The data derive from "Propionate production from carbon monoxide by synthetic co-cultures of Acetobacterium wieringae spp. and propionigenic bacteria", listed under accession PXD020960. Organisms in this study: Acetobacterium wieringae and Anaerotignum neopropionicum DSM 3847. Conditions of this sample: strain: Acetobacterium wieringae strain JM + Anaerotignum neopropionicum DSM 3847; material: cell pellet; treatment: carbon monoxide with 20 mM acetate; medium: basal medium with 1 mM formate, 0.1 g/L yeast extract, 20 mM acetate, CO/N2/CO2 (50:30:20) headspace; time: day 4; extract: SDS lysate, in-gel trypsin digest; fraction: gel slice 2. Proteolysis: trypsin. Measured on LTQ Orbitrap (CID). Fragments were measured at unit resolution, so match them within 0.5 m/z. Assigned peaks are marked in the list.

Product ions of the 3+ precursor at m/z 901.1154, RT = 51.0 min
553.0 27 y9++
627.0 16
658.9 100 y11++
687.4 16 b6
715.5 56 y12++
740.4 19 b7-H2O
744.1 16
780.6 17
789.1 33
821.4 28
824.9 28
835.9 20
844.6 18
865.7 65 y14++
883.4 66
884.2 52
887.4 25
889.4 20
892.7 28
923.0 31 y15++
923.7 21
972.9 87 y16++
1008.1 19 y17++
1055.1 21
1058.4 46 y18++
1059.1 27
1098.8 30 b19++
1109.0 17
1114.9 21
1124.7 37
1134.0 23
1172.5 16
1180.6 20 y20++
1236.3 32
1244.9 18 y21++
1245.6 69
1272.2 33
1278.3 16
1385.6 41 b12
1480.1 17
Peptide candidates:
1) IVELMTAVDNWIPDPERDTDKPF | 0.90
Mods: none | Elemental formula: C121H185N29O39S | Theoretical neutral mass: 2700.3105 Da | Cleavages seen: 11 of 22 | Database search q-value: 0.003 | Stretches of unproven order: I1-V2, L4-M5, N10-W11, P13-D14, P15-T19, D20-F23